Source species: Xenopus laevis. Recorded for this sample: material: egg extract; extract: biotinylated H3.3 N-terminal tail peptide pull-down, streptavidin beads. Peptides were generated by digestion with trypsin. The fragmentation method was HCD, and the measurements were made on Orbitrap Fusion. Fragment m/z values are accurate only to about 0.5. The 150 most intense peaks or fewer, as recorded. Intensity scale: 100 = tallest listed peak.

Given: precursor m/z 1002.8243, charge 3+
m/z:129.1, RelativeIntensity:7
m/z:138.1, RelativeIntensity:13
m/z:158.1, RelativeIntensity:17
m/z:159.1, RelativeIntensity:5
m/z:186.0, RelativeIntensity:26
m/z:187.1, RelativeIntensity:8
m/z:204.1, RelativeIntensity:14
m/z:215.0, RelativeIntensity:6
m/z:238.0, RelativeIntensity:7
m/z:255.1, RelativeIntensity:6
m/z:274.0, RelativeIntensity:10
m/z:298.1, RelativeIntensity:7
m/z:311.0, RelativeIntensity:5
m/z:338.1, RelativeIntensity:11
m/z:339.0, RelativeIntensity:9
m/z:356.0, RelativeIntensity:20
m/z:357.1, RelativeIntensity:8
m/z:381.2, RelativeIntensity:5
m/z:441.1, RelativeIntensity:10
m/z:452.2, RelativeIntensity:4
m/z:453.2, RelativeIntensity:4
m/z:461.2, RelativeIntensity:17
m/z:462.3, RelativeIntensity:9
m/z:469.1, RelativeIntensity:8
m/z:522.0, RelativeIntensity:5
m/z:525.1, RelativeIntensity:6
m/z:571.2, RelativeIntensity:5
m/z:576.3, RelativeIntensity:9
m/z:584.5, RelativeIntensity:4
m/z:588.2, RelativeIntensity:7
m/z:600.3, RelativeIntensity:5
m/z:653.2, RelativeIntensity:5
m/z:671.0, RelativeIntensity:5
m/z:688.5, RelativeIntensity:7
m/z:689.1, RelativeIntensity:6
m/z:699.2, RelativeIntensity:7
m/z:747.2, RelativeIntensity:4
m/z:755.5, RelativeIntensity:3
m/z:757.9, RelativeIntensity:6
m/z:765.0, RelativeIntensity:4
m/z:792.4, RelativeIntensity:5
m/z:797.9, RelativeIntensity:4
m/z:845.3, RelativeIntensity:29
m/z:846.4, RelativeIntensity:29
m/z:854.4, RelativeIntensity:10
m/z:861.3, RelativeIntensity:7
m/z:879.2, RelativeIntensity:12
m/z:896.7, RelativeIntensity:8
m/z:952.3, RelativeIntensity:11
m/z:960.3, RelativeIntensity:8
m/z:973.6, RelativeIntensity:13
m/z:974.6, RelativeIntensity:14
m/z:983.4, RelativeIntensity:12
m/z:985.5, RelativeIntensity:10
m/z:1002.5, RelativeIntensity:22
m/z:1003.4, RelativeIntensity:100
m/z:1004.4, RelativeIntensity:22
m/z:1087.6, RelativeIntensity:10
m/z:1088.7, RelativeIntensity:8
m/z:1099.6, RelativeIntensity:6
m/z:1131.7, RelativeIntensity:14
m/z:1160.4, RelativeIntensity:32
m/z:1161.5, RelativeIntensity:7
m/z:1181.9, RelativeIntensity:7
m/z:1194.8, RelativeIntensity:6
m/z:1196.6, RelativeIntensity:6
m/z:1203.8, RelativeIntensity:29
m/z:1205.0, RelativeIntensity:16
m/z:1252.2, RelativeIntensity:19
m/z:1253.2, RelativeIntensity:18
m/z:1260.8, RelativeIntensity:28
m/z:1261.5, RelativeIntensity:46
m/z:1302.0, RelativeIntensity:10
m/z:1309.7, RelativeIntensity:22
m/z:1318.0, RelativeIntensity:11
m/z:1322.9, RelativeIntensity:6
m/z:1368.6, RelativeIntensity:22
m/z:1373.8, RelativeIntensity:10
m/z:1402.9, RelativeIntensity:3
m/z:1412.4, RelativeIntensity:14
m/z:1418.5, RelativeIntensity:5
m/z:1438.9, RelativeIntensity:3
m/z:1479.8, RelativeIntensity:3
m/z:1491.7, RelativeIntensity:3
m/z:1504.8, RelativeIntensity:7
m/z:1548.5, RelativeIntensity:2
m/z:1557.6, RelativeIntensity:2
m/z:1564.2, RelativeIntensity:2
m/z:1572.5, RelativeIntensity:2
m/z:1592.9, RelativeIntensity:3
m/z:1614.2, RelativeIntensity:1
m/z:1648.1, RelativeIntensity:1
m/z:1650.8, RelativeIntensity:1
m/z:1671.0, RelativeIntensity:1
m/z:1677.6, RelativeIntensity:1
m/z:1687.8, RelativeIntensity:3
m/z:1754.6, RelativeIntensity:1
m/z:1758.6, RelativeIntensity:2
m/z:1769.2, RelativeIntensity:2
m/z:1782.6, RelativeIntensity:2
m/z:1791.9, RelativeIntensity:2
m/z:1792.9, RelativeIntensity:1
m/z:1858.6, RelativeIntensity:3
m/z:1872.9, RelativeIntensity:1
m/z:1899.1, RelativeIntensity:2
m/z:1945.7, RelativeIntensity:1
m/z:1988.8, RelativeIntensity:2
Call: NASTINSGSQQQAQSMSSIIKPGDDWKK [99%]
Modified residues: none
Molecular formula: C125H204N38O46S
Cleavages seen: 14 of 27
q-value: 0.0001
Protein match: ATP-dependent RNA helicase ddx6 (ddx6, P54824)
Observed mass: 3005.451 Da
Residues whose order the peaks leave open: N1-A2, S3-I5, S9-S15, P22-D24
What each peak is:
- y(1)-18, 129.1
- y(2)^2, 138.1
- a(2), 158.1
- b(2), 186.0
- b(3)-18, 255.1
- y(3), 461.2
- b(5)-18, 469.1
- y(4), 576.3
- y(10)^2, 600.3
- b(7), 688.5
- b(14)-18^2, 699.2
- y(7), 845.3
- b(17)^2, 861.3
- b(10) or y(17)^2, 960.3
- y(8), 973.6
- y(20)^2, 1131.7
- y(21)^2, 1160.4
- y(22)-18^2, 1194.8
- y(22)^2, 1203.8
- y(23)^2, 1260.8
- y(12), 1373.8
- y(13), 1504.8